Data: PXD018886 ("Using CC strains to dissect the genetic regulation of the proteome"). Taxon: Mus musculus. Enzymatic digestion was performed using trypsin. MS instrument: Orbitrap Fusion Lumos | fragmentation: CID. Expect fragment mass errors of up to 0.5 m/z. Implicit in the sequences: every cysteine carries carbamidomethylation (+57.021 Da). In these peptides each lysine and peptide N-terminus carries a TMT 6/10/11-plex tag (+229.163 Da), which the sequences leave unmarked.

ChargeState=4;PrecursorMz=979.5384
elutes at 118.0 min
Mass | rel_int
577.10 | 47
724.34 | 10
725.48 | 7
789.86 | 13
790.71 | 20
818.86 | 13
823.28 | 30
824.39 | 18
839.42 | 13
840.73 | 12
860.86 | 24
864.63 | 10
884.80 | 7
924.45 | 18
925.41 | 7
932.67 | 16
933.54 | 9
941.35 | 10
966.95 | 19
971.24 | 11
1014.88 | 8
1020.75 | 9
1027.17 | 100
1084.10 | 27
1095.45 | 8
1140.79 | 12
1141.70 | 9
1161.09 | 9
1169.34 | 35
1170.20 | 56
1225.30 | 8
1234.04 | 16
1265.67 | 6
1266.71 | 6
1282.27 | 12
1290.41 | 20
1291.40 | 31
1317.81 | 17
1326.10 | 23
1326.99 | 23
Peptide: YLFAVTGNGLANQGNNPEVQVDTSKPDILILR [probable, 90%]
Modified residues: only the fixed ones
Calculated monoisotopic mass: 3914.1307 Da
Mass error: -1.6 ppm
Matched intensity: 33%
Backbone bonds with an ion: 11 of 31
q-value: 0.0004
Protein's organism: Mus musculus
Residues whose order the peaks leave open: Y1-A4, G7-N8, G9-L10, N12-Q13, P17-K25, P26-R32
What each peak is: b4 = 724.34 | b5 = 823.28 | b5 iso1 = 824.39 | y7 = 839.42 | b6 = 924.45 | b6 iso1 = 925.41 | b16 2+ = 932.67 | y17 2+ = 1084.10 | b8 = 1095.45 | y18 2+ = 1140.79 | y19 2+ = 1169.34 | b10 = 1265.67 | y9-NH3 = 1266.71 | y21 2+ = 1290.41 | y22 2+ = 1326.10